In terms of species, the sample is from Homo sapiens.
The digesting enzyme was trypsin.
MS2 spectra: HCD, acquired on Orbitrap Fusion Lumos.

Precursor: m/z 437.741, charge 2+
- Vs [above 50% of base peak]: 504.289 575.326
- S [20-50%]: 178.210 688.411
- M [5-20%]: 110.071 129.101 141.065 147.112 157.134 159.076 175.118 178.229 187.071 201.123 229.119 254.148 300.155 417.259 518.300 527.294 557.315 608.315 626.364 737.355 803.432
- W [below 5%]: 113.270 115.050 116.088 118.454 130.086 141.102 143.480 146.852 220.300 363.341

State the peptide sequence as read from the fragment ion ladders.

The precursor m/z of 437.741 at charge 2+ translates to a neutral mass of 873.467 Da.

Series: y; read from: C-terminus; start: water plus a proton (19.018):
y1 175.118: +156.100 = R
y? 417.259: +242.141 = a gap (could be E + L/I, or K + N, in either order)
y? 504.289: +87.030 = S
y? 575.326: +71.037 = A
y? 688.411: +113.085 = L/I
y? 803.432: +115.021 = D
From the final y ion to the full peptide (MH+): 71.04 = A

b ions, from the N-terminus, starting at a proton (1.007):
b? 187.071: +186.064 = a gap (could be W, or A + D, or E + G, in either order)
b? 300.155: +113.084 = L/I

So far the sequence reads ADLAS[gap 242.141]R, with masses in place of the unread parts. Mass does not tell L from I, so L stands for either.

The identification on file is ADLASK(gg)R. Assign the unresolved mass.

242.141 = K(gg) (calculated 242.138)
The whole peptide comes to 873.467 Da, against 873.467 measured.

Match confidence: 99%
Fragment matches: 575.33 [y4]; 504.29 [y3]; 688.41 [y5]; 175.12 [y1]; 201.12 [internal DL-CO]; 187.07 [b2]; 300.16 [b3]; 159.08 [a2]; 803.43 [y6]; 557.32 [y4-H2O]; 417.26 [y2]; 229.12 [internal DL]